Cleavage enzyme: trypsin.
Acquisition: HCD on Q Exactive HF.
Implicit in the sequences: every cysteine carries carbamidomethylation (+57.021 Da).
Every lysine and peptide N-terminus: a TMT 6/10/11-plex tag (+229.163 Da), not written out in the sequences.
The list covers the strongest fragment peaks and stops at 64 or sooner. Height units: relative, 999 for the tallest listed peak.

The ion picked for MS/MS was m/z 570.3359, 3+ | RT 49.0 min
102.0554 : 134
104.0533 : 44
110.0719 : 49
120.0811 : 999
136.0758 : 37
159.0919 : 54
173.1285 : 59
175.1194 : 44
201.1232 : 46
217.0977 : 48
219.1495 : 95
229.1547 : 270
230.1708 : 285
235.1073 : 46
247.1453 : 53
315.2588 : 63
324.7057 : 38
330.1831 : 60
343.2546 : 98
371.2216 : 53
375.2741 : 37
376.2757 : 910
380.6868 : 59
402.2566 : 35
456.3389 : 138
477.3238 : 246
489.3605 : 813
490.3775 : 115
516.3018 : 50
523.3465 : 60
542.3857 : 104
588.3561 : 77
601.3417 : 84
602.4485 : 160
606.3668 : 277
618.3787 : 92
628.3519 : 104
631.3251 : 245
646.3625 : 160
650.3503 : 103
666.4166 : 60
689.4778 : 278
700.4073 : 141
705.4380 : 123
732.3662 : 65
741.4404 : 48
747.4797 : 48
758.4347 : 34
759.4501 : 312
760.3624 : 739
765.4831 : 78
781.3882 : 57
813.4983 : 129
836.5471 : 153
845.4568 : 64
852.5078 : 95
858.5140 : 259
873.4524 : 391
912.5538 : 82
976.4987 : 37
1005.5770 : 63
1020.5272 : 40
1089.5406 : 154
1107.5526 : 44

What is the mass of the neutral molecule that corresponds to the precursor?
1707.986 Da, where the mass equals 3 times (m/z − 1.00728).

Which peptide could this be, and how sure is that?
1) ATNDEIFSILK	secure

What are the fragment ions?
imm(F) = 120.0811 | y1 = 376.2757 | y2 = 489.3605 | b5 = 760.3624 | b6 = 873.4524 | tag ion = 230.1708 | y4 = 689.4778 | b4 = 631.3251 | y3 = 602.4485 | b8-H2O = 1089.5406 | y5 = 836.5471 | imm(E) = 102.0554 | y8-H2O^2+ = 588.3561 | a6 = 845.4568 | int SI-CO = 173.1285 | b3 = 516.3018 | int FS-H2O = 217.0977 | int FS = 235.1073 | int SI = 201.1232 | b8 = 1107.5526 | b7 = 1020.5272 | b2 = 402.2566

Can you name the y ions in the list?
y1, y2, y3, y4 and y5.

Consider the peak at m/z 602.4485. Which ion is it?
Identity of m/z 602.4485: y3 - the last 3 residues (ILK), charge 1+.

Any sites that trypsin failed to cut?
No missed sites.

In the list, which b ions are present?
b2, b3, b4, b5, b6, b7 and b8.